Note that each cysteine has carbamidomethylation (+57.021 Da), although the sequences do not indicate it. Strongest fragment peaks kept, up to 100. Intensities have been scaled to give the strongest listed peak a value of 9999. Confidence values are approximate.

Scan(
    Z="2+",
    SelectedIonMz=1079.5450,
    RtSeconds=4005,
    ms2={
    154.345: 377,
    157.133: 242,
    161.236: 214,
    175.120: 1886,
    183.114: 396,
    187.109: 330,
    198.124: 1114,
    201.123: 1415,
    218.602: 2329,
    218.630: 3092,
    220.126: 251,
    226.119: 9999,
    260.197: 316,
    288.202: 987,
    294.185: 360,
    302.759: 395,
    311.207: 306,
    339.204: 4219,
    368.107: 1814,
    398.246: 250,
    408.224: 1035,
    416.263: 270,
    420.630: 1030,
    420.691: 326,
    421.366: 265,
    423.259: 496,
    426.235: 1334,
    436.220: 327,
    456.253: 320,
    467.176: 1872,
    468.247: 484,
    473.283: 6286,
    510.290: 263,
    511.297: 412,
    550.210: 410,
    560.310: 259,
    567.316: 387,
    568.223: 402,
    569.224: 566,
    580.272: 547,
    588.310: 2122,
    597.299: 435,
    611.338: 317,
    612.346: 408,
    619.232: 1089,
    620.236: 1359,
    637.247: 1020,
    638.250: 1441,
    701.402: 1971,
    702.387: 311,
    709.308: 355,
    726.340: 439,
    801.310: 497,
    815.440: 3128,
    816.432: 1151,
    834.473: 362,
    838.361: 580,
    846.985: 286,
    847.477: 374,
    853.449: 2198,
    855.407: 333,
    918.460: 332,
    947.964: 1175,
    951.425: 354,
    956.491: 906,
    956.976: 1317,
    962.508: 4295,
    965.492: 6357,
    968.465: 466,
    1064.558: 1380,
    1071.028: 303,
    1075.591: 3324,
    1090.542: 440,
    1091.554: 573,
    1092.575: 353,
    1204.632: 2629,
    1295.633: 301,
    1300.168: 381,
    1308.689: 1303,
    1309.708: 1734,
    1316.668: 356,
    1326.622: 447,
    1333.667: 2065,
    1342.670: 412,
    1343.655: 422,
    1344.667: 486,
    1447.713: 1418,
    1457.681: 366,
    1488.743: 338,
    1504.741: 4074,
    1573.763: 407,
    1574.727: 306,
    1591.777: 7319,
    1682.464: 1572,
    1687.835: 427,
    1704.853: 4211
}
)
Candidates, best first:
1) EVPQLSGNEELFNLDGQIR, probability 99%
Mods: none
Elemental formula: C93H148N26O33
Calculated mass: 2157.0702 Da
Matched intensity: 65%
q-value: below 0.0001
From protein: Lipid droplet-associated hydrolase (sturkopf, Q9W0H3)
Species: Drosophila melanogaster
Measured neutral mass: 2157.075 Da
Residues the ladder does not order: E1-V2, P3-Q4
Assigned peaks: 175.120 y1; 198.124 int. PQ-CO; 201.123 a2; 226.119 int. PQ; 288.202 y2; 339.204 int. PQL; 416.263 y3; 426.235 int. PQLS; 436.220 b4-H2O; 456.253 y4-NH3; 473.283 y4; 567.316 b5; 588.310 y5; 597.299 int. PQLSGN; 701.402 y6; 815.440 y7; 956.491 y17-H2O++; 956.976 y17-NH3++; 962.508 y8; 965.492 y17++; 1071.028 precursor-NH3++; 1075.591 y9; 1204.632 y10; 1316.668 y11-NH3; 1326.622 b12-NH3; 1333.667 y11; 1343.655 b12; 1344.667 b12 isotope; 1447.713 y12; 1457.681 b13; 1504.741 y13; 1573.763 y14-H2O; 1574.727 y14-NH3; 1591.777 y14; 1687.835 y15-NH3; 1704.853 y15

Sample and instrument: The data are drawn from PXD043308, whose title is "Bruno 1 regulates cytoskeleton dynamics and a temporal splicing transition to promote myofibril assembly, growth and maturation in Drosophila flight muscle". The biological source of the sample is Drosophila melanogaster. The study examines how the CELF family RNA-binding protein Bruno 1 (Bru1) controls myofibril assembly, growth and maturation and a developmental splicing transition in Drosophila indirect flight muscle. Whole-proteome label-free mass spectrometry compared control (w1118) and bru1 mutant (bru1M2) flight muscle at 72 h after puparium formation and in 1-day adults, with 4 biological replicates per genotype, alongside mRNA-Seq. Conditions of this sample: material: flight muscle. Protease used: trypsin. The peptide ions were fragmented by HCD; the mass spectrometer was Q Exactive HF.